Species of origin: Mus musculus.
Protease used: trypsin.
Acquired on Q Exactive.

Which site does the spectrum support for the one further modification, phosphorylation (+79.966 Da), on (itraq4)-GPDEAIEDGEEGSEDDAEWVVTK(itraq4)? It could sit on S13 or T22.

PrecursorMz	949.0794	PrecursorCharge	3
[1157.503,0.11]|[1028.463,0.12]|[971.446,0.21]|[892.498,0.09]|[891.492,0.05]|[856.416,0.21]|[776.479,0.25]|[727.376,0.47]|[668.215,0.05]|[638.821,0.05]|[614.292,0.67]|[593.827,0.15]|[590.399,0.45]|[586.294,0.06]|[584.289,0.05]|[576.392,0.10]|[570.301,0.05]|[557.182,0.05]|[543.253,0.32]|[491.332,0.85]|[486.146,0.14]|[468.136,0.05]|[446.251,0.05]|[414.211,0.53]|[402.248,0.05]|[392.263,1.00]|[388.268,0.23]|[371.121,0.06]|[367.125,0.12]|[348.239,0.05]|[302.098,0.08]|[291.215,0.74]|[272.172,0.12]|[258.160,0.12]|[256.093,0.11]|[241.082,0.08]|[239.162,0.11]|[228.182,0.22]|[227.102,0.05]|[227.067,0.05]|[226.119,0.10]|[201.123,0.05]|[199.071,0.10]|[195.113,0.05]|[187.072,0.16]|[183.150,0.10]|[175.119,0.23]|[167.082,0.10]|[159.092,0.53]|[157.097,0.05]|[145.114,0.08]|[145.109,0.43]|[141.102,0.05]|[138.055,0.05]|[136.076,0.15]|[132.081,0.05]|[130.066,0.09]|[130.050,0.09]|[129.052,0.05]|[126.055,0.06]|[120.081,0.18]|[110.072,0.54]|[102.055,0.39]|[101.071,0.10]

The modification resides on S13; written in full, (itraq4)-GPDEAIEDGEEGS(ph)EDDAEWVVTK(itraq4). Take y2 at 392.263, y3 at 491.332 and y4 at 590.399: this evidence fits S13 and not T22.

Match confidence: firm, 99%
Fragment annotation:
y2: 392.263
y3: 491.332
y1: 291.215
b5: 614.292
immonium W: 159.092
b3: 414.211
b6: 727.376
y4: 590.399
cleaved tag: 145.109
immonium E: 102.055
b4: 543.253
y5: 776.479
b7: 856.416
b8: 971.446
internal GE: 187.072
b9: 1028.463
b10: 1157.503
internal EDG: 302.098
a5: 586.294
internal VT: 201.123